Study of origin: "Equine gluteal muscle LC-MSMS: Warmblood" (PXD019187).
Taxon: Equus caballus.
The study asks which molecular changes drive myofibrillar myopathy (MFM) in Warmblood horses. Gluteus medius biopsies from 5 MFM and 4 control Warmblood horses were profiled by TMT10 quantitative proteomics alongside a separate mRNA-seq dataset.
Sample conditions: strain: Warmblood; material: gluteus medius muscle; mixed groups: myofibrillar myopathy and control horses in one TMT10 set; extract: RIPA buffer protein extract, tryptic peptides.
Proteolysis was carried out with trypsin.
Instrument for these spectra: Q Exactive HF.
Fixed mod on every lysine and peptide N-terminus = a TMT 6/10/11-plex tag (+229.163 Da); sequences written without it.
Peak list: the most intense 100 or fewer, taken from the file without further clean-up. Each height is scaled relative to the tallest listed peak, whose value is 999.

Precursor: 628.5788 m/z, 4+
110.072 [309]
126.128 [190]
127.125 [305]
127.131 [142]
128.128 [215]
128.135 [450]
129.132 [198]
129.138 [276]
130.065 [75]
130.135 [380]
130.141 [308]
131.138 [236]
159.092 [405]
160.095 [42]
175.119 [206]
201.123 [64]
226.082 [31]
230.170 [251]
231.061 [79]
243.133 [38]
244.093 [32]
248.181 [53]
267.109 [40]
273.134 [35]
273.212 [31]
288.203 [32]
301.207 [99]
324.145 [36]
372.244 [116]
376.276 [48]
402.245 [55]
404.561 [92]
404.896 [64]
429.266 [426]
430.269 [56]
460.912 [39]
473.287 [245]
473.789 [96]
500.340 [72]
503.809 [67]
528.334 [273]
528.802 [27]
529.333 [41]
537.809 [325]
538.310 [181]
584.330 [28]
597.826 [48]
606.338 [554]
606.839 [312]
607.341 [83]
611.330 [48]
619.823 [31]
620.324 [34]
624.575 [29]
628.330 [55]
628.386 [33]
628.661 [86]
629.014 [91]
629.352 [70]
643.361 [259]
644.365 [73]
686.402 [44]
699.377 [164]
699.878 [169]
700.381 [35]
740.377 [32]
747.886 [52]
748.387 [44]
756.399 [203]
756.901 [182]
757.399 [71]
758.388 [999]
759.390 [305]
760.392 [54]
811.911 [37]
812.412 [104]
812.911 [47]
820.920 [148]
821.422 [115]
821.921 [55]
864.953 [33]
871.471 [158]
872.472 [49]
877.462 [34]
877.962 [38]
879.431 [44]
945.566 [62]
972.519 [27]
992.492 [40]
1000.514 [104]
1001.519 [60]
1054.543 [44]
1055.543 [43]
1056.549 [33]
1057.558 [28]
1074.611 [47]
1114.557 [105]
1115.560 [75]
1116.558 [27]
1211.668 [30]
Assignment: AAGVDDLENWHEGKENIR [secure, 99%]
PTMs: only the fixed ones | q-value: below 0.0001 | Neutral mass: 2510.286 Da
Ion assignments:
175.12	y1
288.20	y2
402.25	y3
945.57	y6
473.29	y6^2+
1074.61	y7
537.81	y7^2+
1211.67	y8
606.34	y8^2+
404.56	y8^3+
699.38	y9^2+
756.40	y10^2+
820.92	y11^2+
877.46	y12^2+
992.49	y14^2+
301.21	b1
372.24	b2
429.27	b3
528.33	b4
643.36	b5
758.39	b6
871.47	b7
1000.51	b8
1114.56	b9
528.80	y7-18^2+
597.83	y8-17^2+
747.89	y10-17^2+
811.91	y11-18^2+
740.38	b6-18
273.21	a1
500.34	a4
972.52	a8
226.08	internal EN-18
231.06	internal DD
243.13	internal LE
244.09	internal EN
267.11	internal HE
324.15	internal WH
110.07	immonium H
159.09	immonium W
230.17	whole tag
126.13	reporter ion
127.13	reporter ion
127.13	reporter ion
128.13	reporter ion
128.14	reporter ion
129.13	reporter ion
129.14	reporter ion
130.14	reporter ion
130.14	reporter ion
131.14	reporter ion
160.10	immonium W iso1
404.90	y8^3+ iso1
430.27	b3 iso1
473.79	y6^2+ iso1
529.33	b4 iso1
538.31	y7^2+ iso1
606.84	y8^2+ iso1
607.34	y8^2+ iso2
644.37	b5 iso1
699.88	y9^2+ iso1
700.38	y9^2+ iso2
748.39	y10-17^2+ iso1
756.90	y10^2+ iso1
757.40	y10^2+ iso2
759.39	b6 iso1
760.39	b6 iso2
821.42	y11^2+ iso1
821.92	y11^2+ iso2
872.47	b7 iso1
877.96	y12^2+ iso1
1001.52	b8 iso1
1115.56	b9 iso1
1116.56	b9 iso2